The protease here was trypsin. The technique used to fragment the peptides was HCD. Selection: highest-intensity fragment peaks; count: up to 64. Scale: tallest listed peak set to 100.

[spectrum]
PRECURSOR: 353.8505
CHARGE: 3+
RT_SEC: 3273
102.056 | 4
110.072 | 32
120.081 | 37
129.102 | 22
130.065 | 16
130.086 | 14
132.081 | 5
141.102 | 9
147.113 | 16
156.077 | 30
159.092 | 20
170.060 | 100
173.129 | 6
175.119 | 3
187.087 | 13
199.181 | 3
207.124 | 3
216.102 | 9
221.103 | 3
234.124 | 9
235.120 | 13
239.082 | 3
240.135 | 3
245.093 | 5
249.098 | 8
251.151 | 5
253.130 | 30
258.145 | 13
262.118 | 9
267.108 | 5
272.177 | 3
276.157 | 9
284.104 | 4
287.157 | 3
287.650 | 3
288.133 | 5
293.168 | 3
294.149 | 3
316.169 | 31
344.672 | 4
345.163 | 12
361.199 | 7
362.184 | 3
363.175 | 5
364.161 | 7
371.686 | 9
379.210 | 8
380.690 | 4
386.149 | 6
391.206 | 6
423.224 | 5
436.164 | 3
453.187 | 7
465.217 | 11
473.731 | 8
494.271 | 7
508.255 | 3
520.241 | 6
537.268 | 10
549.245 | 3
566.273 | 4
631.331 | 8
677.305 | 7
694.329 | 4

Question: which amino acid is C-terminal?
The residue is histidine (H).

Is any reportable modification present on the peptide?
Negative.

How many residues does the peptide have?
The peptide is 8 residues long.

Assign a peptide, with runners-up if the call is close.
IWEHLQPH
Certainty: 0.99

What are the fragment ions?
156.077 y1 +H, 253.130 y2 +P, 494.271 y4 +LQ, 631.331 y5 +H, 316.169 y5^2+, 380.690 y6^2+ +E, 473.731 y7^2+ +W, 566.273 b4, 235.120 y2-H2O, 363.175 y3-H2O, 364.161 y3-NH3, 371.686 y6-H2O^2+, 465.217 y7-NH3^2+, 272.177 a2, 379.210 internal-HLQ, 453.187 internal-WEH, 508.255 internal-EHLQ, 102.056 E immonium, 110.072 H immonium, 159.092 W immonium